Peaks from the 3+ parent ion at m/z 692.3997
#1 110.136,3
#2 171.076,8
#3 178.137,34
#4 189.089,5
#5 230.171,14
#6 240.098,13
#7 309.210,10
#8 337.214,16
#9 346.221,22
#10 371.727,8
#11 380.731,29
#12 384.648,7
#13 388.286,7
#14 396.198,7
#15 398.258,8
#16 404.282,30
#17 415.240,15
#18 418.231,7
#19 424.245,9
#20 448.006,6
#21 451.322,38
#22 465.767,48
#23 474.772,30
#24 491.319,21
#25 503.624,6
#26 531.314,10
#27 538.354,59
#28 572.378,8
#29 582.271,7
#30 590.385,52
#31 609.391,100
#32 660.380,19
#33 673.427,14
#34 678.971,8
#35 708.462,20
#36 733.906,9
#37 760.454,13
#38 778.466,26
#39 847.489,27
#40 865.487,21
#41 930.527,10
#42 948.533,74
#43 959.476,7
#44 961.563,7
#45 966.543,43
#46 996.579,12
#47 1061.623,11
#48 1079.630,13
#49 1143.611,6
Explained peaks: 451.322 y_1+, 538.354 y_2+, 609.391 y_3+, 708.462 y_4+, 996.579 y_7+, 404.282 b_1+, 491.319 b_2+, 590.385 b_3+, 778.466 b_5+, 865.487 b_6+, 966.543 b_7+, 1079.630 b_8+, 346.221 y_4-NH3++, 572.378 b_3-H2O+, 673.427 b_4-H2O+, 760.454 b_5-H2O+, 847.489 b_6-H2O+, 948.533 b_7-H2O+, 1061.623 b_8-H2O+, 171.076 TS-H2O internal, 189.089 TS internal
Candidate: [+304.2071]-VSVTSSTISSNVASK[+304.2071]
ID confidence: secure, 99%
Elemental formula: C76[13C]14H157N19[15N]4O31
Cleavages seen: 11 of 14
Source protein: Keratin, type II cytoskeletal 2 epidermal (KRT2, P35908)
Species: Homo sapiens
Precursor neutral mass: 2074.177 Da

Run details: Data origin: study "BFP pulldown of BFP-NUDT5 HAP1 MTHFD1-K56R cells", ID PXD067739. The sample was sourced from Homo sapiens. Enzyme used for proteolysis: trypsin. Acquired on Orbitrap Fusion Lumos with HCD.